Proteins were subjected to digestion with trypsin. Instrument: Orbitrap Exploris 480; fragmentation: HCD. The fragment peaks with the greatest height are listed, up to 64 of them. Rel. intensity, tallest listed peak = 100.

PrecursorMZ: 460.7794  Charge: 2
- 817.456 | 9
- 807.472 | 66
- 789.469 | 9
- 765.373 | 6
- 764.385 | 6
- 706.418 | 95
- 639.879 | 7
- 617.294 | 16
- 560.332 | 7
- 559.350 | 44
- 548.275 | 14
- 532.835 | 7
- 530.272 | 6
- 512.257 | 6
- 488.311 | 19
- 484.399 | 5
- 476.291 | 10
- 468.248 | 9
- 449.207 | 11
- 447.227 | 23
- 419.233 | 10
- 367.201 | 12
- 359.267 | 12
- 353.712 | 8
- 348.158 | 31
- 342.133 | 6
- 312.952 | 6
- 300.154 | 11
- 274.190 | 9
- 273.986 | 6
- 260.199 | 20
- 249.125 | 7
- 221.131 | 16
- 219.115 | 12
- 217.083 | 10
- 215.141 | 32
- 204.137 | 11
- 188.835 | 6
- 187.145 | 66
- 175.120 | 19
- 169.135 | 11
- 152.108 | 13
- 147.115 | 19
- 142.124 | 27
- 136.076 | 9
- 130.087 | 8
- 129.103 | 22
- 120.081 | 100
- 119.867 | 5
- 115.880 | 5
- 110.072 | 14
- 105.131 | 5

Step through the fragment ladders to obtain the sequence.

In neutral form, the 2+ precursor at m/z 460.7794 has a mass of 919.544 Da.

y-ion ladder, read starting at the C-terminus, from H2O plus a proton (19.018):
y1 147.115: +128.097 = K
y2 260.199: +113.084 = L/I
y3 359.267: +99.068 = V
y4 488.311: +129.044 = E
y5 559.350: +71.039 = A
y6 706.418: +147.068 = F
y7 807.472: +101.054 = T
Subtract the last y ion from the whole peptide (MH+): 113.08 = L/I

The spectrum is assigned to LTFAEVIK, calculated mass 919.538 Da. The ladders do not distinguish L from I.

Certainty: near certain
Fragment ions:
- y1 +K, 147.115
- y2 +I, 260.199
- y3 +V, 359.267
- y4 +E, 488.311
- y5 +A, 559.350
- y6 +F, 706.418
- y6++, 353.712
- y7 +T, 807.472
- b2 +LT, 215.141
- y1-H2O, 129.103
- y1-NH3, 130.087
- a2, 187.145
- FA internal, 219.115
- TF-CO internal, 221.131
- TF internal, 249.125
- FAE internal, 348.158
- FAEV internal, 447.227
- TFAE internal, 449.207
- F immonium, 120.081